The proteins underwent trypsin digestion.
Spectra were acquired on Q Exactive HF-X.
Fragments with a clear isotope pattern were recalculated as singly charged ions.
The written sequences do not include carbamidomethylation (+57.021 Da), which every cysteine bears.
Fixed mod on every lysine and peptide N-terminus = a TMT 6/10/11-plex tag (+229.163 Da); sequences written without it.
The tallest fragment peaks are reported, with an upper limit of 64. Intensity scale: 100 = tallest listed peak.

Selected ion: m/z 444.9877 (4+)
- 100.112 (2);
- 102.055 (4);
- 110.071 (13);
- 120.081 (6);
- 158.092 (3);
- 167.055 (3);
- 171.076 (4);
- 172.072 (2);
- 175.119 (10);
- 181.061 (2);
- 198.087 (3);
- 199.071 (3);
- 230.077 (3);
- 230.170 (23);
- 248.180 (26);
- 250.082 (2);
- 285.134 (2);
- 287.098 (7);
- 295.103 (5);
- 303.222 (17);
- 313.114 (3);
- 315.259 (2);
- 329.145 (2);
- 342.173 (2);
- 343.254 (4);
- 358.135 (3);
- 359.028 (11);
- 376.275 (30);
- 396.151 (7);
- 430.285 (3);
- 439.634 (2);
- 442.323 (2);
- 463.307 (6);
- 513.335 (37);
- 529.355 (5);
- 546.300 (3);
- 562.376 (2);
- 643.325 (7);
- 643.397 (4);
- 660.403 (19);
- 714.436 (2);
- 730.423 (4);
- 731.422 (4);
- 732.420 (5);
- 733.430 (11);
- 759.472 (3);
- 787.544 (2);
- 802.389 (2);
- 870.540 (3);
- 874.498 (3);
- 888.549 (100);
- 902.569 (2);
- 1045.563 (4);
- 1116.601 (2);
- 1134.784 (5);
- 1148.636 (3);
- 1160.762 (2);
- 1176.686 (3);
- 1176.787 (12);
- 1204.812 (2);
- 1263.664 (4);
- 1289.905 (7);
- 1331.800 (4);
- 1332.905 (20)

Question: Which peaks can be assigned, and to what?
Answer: 376.275 -> y(1), 513.335 -> y(2), 660.403 -> y(3), 759.472 -> y(4), 874.498 -> y(5), 1045.563 -> y(7), 1116.601 -> y(8), 643.325 -> b(4)-H2O, 287.098 -> GND internal, 329.145 -> NDV internal, 358.135 -> AGND internal, 102.055 -> E immonium, 110.071 -> H immonium, 120.081 -> F immonium, 230.170 -> tag ion

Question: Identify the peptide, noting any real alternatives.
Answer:
  ESNTAGNDVFHK (0.99)

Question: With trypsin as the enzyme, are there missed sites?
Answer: No missed sites.

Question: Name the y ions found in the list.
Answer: y1, y2, y3, y4, y5, y7 and y8.

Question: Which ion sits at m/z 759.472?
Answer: m/z 759.472 is due to y(4), that is, the last 4 residues (VFHK), charge 1+.

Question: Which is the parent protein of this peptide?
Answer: Chloride intracellular channel protein 3 (CLIC3, O95833), residues 100 to 111.